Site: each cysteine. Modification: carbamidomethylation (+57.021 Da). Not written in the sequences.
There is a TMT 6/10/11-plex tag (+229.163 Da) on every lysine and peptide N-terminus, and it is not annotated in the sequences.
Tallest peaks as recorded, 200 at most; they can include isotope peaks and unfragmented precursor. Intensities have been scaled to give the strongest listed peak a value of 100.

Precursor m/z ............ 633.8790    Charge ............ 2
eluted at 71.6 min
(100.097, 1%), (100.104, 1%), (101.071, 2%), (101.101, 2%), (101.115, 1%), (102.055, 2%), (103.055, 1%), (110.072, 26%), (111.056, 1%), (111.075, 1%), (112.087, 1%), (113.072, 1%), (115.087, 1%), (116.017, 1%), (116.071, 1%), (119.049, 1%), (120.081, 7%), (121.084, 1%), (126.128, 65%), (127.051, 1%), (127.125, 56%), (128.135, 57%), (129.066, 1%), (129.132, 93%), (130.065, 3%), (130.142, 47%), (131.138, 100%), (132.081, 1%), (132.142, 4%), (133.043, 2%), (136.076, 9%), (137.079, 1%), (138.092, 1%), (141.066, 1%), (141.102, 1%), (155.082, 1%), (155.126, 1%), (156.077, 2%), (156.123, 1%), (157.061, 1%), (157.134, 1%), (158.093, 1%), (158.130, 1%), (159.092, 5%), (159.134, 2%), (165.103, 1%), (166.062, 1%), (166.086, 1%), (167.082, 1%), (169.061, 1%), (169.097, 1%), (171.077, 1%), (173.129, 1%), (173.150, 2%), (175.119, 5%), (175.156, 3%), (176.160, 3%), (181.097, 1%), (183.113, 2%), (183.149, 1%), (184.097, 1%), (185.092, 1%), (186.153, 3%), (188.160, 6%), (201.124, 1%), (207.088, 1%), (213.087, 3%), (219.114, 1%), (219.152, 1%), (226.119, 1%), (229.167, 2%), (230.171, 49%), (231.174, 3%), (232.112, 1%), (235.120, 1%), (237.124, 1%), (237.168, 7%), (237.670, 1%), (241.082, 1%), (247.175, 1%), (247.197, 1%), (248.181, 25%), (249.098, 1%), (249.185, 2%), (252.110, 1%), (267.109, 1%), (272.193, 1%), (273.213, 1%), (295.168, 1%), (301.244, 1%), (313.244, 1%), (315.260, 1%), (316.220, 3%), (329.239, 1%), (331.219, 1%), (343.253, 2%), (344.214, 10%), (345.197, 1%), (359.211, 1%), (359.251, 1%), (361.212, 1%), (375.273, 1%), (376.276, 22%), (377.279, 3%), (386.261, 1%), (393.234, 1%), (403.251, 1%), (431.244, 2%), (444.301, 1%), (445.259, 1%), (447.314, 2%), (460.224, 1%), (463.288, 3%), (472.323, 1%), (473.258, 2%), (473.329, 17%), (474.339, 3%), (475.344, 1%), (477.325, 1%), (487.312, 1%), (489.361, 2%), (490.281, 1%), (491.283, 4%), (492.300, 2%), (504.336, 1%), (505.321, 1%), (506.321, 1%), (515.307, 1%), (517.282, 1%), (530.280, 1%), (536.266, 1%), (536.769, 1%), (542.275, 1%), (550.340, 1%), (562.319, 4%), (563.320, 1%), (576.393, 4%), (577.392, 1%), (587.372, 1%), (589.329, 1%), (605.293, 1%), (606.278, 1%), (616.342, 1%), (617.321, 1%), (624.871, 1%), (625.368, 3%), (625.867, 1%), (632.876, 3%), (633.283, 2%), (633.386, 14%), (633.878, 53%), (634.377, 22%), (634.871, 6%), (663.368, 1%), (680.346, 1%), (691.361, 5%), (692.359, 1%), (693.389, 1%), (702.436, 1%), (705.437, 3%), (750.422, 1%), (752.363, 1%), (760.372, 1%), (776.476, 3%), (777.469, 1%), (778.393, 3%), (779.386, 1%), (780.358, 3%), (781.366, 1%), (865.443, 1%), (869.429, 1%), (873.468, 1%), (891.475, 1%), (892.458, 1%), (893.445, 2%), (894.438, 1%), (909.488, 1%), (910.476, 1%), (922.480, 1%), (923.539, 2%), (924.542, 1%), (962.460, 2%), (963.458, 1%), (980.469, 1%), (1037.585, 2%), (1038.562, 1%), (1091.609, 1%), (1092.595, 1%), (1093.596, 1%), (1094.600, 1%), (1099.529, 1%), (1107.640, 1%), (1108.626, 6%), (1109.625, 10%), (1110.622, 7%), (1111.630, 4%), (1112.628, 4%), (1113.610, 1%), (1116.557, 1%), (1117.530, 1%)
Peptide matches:
- NFAESLK	firm
Mods: only the fixed ones; Chemical formula: C52[13C]8H97N11[15N]2O16; Theoretical neutral mass: 1265.7385 Da; Precursor mass error: +3.9 ppm; Neutral mass: 1265.743 Da
Annotated peaks: 102.06 -> E immonium; 120.08 -> F immonium; 121.08 -> F immonium iso1; 126.13 -> tag reporter; 127.13 -> tag reporter; 128.14 -> tag reporter; 129.13 -> tag reporter; 130.14 -> tag reporter; 131.14 -> tag reporter; 132.14 -> tag reporter iso1; 230.17 -> cleaved tag; 231.17 -> cleaved tag iso1; 316.22 -> a1; 344.21 -> b1; 359.25 -> y1-NH3; 376.28 -> y1; 377.28 -> y1 iso1; 463.29 -> a2; 489.36 -> y2; 491.28 -> b2; 562.32 -> b3; 563.32 -> b3 iso1; 576.39 -> y3; 577.39 -> y3 iso1; 624.87 -> precursor-H2O++; 625.37 -> precursor-NH3++; 625.87 -> precursor-NH3++ iso1; 633.88 -> precursor++; 634.38 -> precursor++ iso1; 663.37 -> a4; 691.36 -> b4; 692.36 -> b4 iso1; 705.44 -> y4; 776.48 -> y5; 778.39 -> b5; 873.47 -> b6-H2O; 891.48 -> b6; 923.54 -> y6; 924.54 -> y6 iso1

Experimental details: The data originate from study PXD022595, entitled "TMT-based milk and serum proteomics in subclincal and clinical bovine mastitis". Sample: Bos taurus. Conditions of this sample: material: serum. Proteolysis: trypsin. Recorded on Q Exactive.